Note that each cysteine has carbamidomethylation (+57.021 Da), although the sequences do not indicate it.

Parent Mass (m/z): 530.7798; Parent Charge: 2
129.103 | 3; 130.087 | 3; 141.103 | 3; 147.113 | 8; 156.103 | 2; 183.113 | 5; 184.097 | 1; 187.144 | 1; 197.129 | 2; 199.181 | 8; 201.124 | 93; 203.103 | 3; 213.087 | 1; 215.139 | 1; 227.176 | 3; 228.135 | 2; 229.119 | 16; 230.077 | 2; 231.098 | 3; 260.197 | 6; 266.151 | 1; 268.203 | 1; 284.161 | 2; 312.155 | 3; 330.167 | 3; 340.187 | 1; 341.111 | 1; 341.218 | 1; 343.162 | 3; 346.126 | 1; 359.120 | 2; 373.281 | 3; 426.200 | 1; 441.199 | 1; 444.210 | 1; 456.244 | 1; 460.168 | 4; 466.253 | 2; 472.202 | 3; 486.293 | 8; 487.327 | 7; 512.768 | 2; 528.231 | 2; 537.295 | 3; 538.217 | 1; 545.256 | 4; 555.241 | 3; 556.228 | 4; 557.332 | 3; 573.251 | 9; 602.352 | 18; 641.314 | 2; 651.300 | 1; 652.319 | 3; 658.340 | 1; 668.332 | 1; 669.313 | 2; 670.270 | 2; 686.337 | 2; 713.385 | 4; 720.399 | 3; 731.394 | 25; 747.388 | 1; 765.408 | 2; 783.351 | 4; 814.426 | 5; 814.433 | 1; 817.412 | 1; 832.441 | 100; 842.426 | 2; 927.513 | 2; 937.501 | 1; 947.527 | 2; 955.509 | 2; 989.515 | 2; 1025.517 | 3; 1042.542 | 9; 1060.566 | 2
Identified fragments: y(1) +K at 147.113, y(2) +L at 260.197, y(3) +L at 373.281, y(4) +N at 487.327, y(5) +D at 602.352, y(6) +E at 731.394, y(7) +T at 832.441, b(2) +DL at 229.119, b(3) +T at 330.167, y(1)-H2O at 129.103, y(1)-NH3 at 130.087, y(6)-H2O at 713.385, y(7)-H2O at 814.433, y(8)-H2O at 927.513, b(3)-H2O at 312.155, b(4)-H2O at 441.199, b(5)-H2O at 556.228, b(6)-H2O at 670.270, b(7)-H2O at 783.351, a(2) at 201.124, internal LT-CO at 187.144, internal LT-H2O at 197.129, internal LL-CO at 199.181, internal TE-CO at 203.103, internal TE-H2O at 213.087, internal LT at 215.139, internal LL at 227.176, internal NL at 228.135, internal DN at 230.077, internal TE at 231.098, internal EDN-H2O at 341.111, internal NLL at 341.218, internal DNL at 343.162, internal TED at 346.126, internal EDN at 359.120, internal DNLL at 456.244, internal TEDN at 460.168, internal EDNL at 472.202
Interpretation: DLTEDNLLK
Reliability: high
Not ruled out: none
PTMs: none
Elemental formula: C45H77N11O18
Calculated monoisotopic mass: 1059.5448 Da
Mass error: +0.2 ppm
Explained intensity: 77%
Cleavages seen: 7 of 8
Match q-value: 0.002
Source protein: UDP-glucuronosyltransferase (LOC113496210, A0A7E5VSP3)
Location: 402-410
Protein's organism: Trichoplusia ni
Precursor neutral mass: 1059.545 Da
Residues the ladder does not order: D1-L2

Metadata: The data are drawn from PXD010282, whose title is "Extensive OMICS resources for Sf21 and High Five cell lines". Species listed for the study: Spodoptera frugiperda and Trichoplusia ni. Conditions of this sample: strain: High Five; material: cells; extract: tryptic peptides, high pH reversed-phase prefractionated; method: MaxQuant Andromeda peak list, HCD FTMS. enzyme=trypsin. Fragment peaks have been charge-reduced to 1+ wherever their charge could be determined.